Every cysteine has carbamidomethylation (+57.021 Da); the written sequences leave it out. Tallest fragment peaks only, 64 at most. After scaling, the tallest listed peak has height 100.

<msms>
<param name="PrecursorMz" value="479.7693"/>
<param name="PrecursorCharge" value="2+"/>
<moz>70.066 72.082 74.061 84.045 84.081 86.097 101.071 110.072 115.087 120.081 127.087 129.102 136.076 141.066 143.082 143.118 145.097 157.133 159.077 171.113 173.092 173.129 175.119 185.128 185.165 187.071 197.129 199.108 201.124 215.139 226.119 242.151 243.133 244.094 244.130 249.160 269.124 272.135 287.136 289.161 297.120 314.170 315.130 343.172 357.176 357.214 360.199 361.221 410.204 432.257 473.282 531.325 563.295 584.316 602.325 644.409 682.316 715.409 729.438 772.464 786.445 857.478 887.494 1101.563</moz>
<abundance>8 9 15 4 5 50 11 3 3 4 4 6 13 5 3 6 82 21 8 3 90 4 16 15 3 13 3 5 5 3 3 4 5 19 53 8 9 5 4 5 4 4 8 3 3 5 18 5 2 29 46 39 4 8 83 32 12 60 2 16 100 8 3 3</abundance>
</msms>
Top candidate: TAALELANR - 99%
Calculated mass: 957.5243 Da
Precursor mass error: -0.3 ppm
Bonds covered: 8 of 8
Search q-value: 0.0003
Taxon: Pseudomonas aeruginosa
Ions assigned: y(7) (786.445), b(2) (173.092), y(5) (602.325), a(2) (145.097), y(6) (715.409), b(3) (244.130), immonium L/I (86.097), y(4) (473.282), int AL-CO (157.133), y(3) (360.199), y(1) (175.119), int AL (185.128), a(1) (74.061), y(8) (857.478), y(5)-H2O (584.316), b(4) (357.214), y(2) (289.161), int LE (243.133), y(2)-NH3 (272.135), int ALE (314.170), immonium E-H2O (84.045), int LE-CO (215.139), b(3)-H2O (226.119), int AA (143.082), int AA-CO (115.087), y(3)-NH3 (343.172)

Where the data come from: Source organism: Pseudomonas aeruginosa BWHPSA046. Experimental condition: strain: PAO1; material: total cell lysate; extract: streptavidin enrichment of desthiobiotin-clicked proteins. The enzyme used for digestion was trypsin. Instrument: Q Exactive Plus. Fragment m/z values are singly charged equivalents where a charge could be assigned, and as recorded otherwise.